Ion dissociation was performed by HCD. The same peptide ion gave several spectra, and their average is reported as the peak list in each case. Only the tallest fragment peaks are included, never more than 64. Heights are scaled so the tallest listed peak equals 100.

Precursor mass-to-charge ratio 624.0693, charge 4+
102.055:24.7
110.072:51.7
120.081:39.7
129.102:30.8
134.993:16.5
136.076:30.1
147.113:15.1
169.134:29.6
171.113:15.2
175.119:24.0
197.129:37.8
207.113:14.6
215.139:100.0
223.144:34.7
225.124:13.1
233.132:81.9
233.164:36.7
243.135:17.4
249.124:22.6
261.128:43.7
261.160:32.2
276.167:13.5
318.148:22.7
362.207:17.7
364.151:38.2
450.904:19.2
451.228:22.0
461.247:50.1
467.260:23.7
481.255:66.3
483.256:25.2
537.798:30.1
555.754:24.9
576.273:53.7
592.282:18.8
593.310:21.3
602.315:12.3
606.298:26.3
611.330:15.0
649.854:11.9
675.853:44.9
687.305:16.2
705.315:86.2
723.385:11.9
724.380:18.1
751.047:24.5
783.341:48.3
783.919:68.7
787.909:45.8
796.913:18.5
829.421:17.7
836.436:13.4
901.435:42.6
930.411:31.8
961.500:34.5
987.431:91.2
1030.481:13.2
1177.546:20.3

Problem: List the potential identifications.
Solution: ELPTGRPAMLHIFEPVEDGQTR - very strong

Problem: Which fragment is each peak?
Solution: 215.139 = a2, 705.315 = y6, 576.273 = y5, 110.072 = H immonium, 461.247 = y4, 787.909 = b14-18^2+, 901.435 = y8, 120.081 = F immonium, 102.055 = a1, 751.047 = y20^3+, 175.119 = y1, 451.228 = y8^2+, 593.310 = b11-18^2+, 1177.546 = y10, 796.913 = b14^2+, 243.135 = b2, 687.305 = y6-18, 276.167 = y2, 1030.481 = y9, 225.124 = b2-18, 602.315 = b11^2+, 723.385 = b13-18^2+, 649.854 = b12-18^2+

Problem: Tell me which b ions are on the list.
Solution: b2, b11 and b14.